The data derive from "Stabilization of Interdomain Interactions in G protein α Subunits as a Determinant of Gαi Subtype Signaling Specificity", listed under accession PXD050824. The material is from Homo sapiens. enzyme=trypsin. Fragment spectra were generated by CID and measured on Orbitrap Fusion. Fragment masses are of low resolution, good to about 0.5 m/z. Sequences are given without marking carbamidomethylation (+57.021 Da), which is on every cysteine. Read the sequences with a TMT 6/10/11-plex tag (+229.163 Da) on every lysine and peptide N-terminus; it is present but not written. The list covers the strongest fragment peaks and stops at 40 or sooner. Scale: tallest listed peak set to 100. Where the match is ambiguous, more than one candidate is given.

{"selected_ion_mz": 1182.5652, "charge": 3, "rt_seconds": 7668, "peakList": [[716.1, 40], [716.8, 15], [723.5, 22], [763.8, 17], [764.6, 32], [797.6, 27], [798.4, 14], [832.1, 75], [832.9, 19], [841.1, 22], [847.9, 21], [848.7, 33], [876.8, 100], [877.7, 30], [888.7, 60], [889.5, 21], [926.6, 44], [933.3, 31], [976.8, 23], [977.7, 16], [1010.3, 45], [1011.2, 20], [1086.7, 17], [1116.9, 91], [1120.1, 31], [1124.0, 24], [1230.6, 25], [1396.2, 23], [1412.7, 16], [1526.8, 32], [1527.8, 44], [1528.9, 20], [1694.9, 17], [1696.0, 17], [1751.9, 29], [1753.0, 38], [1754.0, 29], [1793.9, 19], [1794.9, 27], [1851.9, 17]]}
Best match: NSMHVDMADEAYSIGPAPSQQSYLSMEK via the M+1 peak
Confidence in the match: medium, 65%
Next best: N(deam)SMHVDMADEAYSIGPAPSQQSYLSMEK (very low, 10%)
Measured neutral mass: 3544.674 Da (M+1 peak)
Annotated peaks (best match): y4 = 723.5 | y7 = 1086.7 | y11 = 1526.8 | y11^2+ = 763.8 | y13 = 1694.9 | y13^2+ = 847.9 | y14 = 1751.9 | y14^2+ = 876.8 | y15^2+ = 933.3 | y16^2+ = 976.8 | b9 = 1230.6 | b11^2+ = 716.1 | b12^2+ = 797.6 | b13^2+ = 841.1 | b14 = 1793.9 | b17^2+ = 1010.3 | b14-H2O^2+ = 888.7 | b11-H2O or y10-NH3 = 1412.7 | y13 13C = 1696.0 | y14 13C = 1753.0